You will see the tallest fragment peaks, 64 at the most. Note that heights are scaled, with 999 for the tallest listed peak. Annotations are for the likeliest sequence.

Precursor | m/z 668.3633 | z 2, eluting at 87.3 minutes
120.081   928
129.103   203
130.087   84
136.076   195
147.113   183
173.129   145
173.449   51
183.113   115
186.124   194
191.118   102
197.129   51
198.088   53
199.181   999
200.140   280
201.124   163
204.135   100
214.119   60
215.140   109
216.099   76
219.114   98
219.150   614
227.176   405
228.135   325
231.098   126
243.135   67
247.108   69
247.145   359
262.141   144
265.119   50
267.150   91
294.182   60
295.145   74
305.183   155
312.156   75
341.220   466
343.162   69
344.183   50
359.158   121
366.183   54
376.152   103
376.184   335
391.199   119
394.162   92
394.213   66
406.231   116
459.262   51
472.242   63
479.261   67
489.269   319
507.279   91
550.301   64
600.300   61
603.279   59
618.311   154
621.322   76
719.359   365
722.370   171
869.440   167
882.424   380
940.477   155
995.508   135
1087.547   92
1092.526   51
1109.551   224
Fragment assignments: 129.103 is y1-H2O; 130.087 is y1-NH3; 136.076 is imm. Y; 147.113 is y1; 199.181 is a2; 200.140 is int(IN-CO); 215.140 is int(EL-CO); 227.176 is b2; 228.135 is int(IN); 231.098 is int(TE); 243.135 is int(EL); 247.108 is int(YT-H2O); 262.141 is y2; 265.119 is int(YT); 341.220 is b3; 343.162 is int(LND); 344.183 is int(TEL); 359.158 is y3-NH3; 376.152 is int(YTE-H2O); 376.184 is y3; 391.199 is int(NLY); 394.162 is int(YTE); 472.242 is y4-NH3; 489.269 is y4; 600.300 is y5-H2O; 618.311 is y5; 719.359 is y6; 882.424 is y7; 995.508 is y8; 1092.526 is y9-NH3; 1109.551 is y9
Putative IDs: {"IINLYTELNDK": "high, 99%"}
Mods: none | Calculated mass: 1334.7082 Da | Mass error: +2.9 ppm | Share of listed intensity explained: 57% | Bonds covered: 9 of 10 | Protein match: AlgX/AlgJ SGNH hydrolase-like domain-containing protein (HMPREF0397_1937, D5RFF2) | Location: 70-80 | Protein's organism: Fusobacterium nucleatum | Residues whose order the peaks leave open: none
Probable co-eluting peptide: VFFAFTNTTTGK (2+, m/z 667.34): 204.135 is y2; 247.145 is b2; 305.183 is y3; 394.213 is b3; 406.231 is y4; 507.279 is y5; 621.322 is y6; 722.370 is y7; 869.440 is y8; 940.477 is y9; 1087.547 is y10

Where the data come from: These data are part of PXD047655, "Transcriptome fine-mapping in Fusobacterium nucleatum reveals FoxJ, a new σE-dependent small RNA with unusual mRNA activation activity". The origin of the sample is Fusobacterium nucleatum subsp. nucleatum ATCC 23726. Sample conditions: strain: ATCC 23726; material: cells; genome: NZ_CP028109.1. The digesting enzyme was trypsin. Mass spectrometer Orbitrap Fusion, fragmentation HCD.